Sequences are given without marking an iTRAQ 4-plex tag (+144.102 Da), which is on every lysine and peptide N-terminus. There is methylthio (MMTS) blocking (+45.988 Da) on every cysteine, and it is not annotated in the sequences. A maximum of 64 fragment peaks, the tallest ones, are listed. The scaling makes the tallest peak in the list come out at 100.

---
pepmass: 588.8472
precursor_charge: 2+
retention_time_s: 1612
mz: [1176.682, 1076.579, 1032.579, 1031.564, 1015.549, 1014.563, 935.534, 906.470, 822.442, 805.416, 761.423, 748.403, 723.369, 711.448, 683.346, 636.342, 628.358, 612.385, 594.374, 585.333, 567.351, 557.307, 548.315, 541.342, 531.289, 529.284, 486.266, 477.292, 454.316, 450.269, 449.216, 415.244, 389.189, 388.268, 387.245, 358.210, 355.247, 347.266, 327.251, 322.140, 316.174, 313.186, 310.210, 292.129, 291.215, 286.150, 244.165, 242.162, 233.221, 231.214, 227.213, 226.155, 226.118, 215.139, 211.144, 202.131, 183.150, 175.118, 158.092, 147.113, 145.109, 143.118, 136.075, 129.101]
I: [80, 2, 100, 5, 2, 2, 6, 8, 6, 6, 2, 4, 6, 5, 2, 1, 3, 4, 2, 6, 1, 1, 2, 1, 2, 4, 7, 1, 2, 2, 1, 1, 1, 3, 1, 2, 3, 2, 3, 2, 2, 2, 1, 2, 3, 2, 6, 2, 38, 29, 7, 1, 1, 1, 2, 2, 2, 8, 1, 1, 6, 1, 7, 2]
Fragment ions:
* 175.12 = y1 +R
* 636.34 = y5
* 723.37 = y6 +S
* 822.44 = y7 +V
* 935.53 = y8 +I
* 242.16 = b1 +P
* 355.25 = b2 +I
* 454.32 = b3 +V
* 541.34 = b4 +S
* 612.39 = b5 +A
* 711.45 = b6 +V
* 158.09 = y1-NH3
* 286.15 = y2-NH3
* 449.22 = y3-NH3
* 805.42 = y7-NH3
* 594.37 = b5-H2O
* 327.25 = a2
* 1176.68 = prec
* 136.08 = imm(Y)
* 145.11 = intact tag
Rank 1: PIVSAVYQR - 0.99
Modifications: only the fixed ones | Mass error: +1.2 ppm | Intensity explained: 36% | Backbone bonds with an ion: 7 of 8 | Precursor neutral mass: 1175.680 Da

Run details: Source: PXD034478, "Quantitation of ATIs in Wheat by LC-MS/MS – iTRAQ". Species in the dataset: Triticum aestivum and Triticum turgidum subsp. durum. Sample conditions: material: wholemeal flour (grain); extract: total extractable protein (50% 1-propanol, Tris-HCl, DTT), tryptic peptides; itraq mix: control cultivar (114, 116) and ATI-silenced line (115, 117). The digestion used trypsin. Instrument of acquisition: Q Exactive HF.